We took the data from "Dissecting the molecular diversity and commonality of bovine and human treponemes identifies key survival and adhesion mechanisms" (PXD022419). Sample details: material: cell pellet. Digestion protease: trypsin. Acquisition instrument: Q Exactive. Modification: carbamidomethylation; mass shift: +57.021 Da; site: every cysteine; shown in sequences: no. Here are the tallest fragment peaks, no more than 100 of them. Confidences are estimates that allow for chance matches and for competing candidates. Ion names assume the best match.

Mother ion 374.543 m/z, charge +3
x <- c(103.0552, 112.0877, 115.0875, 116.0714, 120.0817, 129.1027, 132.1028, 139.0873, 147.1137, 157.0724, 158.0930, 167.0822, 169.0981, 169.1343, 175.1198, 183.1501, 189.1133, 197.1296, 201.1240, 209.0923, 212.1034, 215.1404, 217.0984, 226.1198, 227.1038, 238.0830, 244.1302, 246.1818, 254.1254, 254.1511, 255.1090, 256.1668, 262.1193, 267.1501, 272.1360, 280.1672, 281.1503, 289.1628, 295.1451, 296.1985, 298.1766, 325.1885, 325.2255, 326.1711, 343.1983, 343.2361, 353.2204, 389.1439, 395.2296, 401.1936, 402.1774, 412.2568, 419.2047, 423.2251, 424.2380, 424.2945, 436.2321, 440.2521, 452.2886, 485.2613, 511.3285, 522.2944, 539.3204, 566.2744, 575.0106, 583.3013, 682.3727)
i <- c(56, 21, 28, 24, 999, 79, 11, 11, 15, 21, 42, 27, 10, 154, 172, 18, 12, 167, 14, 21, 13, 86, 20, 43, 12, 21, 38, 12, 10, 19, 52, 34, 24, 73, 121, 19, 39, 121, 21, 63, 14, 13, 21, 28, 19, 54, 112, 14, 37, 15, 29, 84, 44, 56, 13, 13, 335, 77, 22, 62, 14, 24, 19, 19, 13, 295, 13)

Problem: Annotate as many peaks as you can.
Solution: 175.12 -> y1 +R, 289.16 -> y2 +N, 436.23 -> y3 +F, 583.30 -> y4 +F, 682.37 -> y5 +V, 244.13 -> b2 +DK, 440.25 -> b4 +PV, 539.32 -> b5 +V, 158.09 -> y1-NH3, 272.14 -> y2-NH3, 419.20 -> y3-NH3, 566.27 -> y4-NH3, 226.12 -> b2-H2O, 227.10 -> b2-NH3, 423.23 -> b4-NH3, 522.29 -> b5-NH3, 412.26 -> a4, 511.33 -> a5, 169.13 -> internal PV-CO, 197.13 -> internal PV, 262.12 -> internal FN, 267.15 -> internal FF-CO, 295.15 -> internal FF, 296.20 -> internal PVV, 325.23 -> internal KPV, 424.29 -> internal KPVV, 112.09 -> Imm-R-NH3, 120.08 -> Imm-F

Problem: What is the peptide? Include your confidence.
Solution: DKPVVFFNR
Match confidence: probable, 95%

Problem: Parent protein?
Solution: Glucose/galactose-binding lipoprotein (mglB, A0A0B7GVQ8, Treponema phagedenis), residues 34 to 42; it is shared, with other genes numbering 1.

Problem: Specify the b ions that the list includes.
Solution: b2, b4 and b5.